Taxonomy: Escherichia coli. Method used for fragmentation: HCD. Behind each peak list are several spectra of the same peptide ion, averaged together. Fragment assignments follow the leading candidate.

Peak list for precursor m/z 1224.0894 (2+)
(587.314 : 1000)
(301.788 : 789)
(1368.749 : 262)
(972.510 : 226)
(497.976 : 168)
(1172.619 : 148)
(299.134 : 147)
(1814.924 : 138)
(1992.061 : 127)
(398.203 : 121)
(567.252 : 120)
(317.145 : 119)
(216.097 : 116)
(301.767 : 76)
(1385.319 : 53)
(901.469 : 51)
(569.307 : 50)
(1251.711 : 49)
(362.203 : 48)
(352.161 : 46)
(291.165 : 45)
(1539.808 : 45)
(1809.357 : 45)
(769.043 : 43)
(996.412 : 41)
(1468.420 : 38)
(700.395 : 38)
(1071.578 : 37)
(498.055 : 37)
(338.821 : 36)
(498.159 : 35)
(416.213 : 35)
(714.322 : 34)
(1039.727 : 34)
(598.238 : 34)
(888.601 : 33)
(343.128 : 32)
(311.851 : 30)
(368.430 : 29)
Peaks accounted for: {"291.165": "y3 +GSK", "362.203": "y4 +A", "587.314": "y6 +PQ", "700.395": "y7 +I", "901.469": "y9 +NS", "972.510": "y10 +A", "1071.578": "y11 +V", "1172.619": "y12 +T", "1368.749": "y14 +PV", "1539.808": "y16 +GN", "1814.924": "y18 +FQ", "216.097": "b2 +SQ", "317.145": "b3 +T", "416.213": "b4 +V", "569.307": "y6-H2O", "299.134": "b3-H2O", "398.203": "b4-H2O"}
Proposed peptide: SQTVH[Phospho]FQGNPVTVANSIPQAGSK (prob. 99%)
Theoretical neutral mass: 2446.1642 Da; Source protein: Thiol peroxidase (tpx, P0A862); Residues: 2-24; Species: Escherichia coli